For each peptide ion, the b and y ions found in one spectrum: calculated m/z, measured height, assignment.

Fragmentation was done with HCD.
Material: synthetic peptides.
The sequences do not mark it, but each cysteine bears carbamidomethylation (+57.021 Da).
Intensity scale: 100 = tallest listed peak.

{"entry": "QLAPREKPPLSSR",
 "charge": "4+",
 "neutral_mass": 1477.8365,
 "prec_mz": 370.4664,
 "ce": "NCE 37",
 "x": [559.320, 349.183, 462.267, 175.119, 656.373, 695.383, 262.151, 280.164, 328.690, 305.175, 583.836, 619.354, 389.560, 413.239, 609.354, 275.164, 913.510],
 "int": [100, 86, 48, 40, 16, 16, 13, 13, 13, 9, 8, 4, 3, 3, 3, 1, 1],
 "ion": ["y5", "y3", "y4", "y1", "y6", "b6", "y2", "y5^2", "y6^2", "y8^3", "y10^2", "y11^2", "y10^3", "y11^3", "b11^2", "b7^3", "y8"]}

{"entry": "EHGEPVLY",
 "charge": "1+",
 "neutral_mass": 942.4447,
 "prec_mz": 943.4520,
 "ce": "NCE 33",
 "x": [453.173, 267.109, 324.130, 491.286, 649.294, 295.165, 762.378, 550.226, 814.409, 620.329],
 "int": [100, 72, 62, 38, 31, 27, 23, 7, 5, 2],
 "ion": ["b4", "b2", "b3", "y4", "b6", "y2", "b7", "b5", "y7", "y5"]}

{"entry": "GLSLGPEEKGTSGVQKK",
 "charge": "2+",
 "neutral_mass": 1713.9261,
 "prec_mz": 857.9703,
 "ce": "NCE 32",
 "x": [258.145, 672.859, 1344.712, 772.918, 644.349, 804.457, 1287.690, 729.402, 275.208, 171.113, 932.552, 147.113, 403.266, 646.388, 1061.595, 559.356, 654.346, 747.436, 1312.674],
 "int": [100, 89, 79, 68, 63, 63, 58, 47, 42, 37, 32, 21, 21, 21, 21, 16, 16, 16, 11],
 "ion": ["b3", "y13^2", "y13", "y15^2", "y12^2", "y8", "y12", "y14^2", "y2", "b2", "y9", "y1", "y3", "y6", "y10", "y5", "b7", "y7", "b14"]}

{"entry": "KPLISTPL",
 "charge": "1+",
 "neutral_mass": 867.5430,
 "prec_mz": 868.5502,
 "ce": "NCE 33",
 "x": [640.403, 452.323, 339.239, 229.155, 539.355, 226.155, 330.202, 740.455, 737.456],
 "int": [100, 66, 45, 27, 27, 21, 5, 5, 3],
 "ion": ["b6", "b4", "b3", "y2", "b5", "b2", "y3", "y7", "b7"]}

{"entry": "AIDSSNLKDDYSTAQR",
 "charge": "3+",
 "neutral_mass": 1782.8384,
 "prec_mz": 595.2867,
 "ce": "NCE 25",
 "x": [800.366, 742.852, 185.128, 562.294, 699.336, 300.155, 475.262, 374.215, 655.820, 725.358, 856.908, 955.412, 542.257, 598.799, 1059.495],
 "int": [100, 14, 13, 5, 5, 3, 3, 2, 2, 2, 2, 2, 1, 1, 1],
 "ion": ["y14^2", "y13^2", "b2", "y5", "y12^2", "b3", "y4", "y3", "y11^2", "y6", "y15^2", "y8", "y9^2", "y10^2", "b10"]}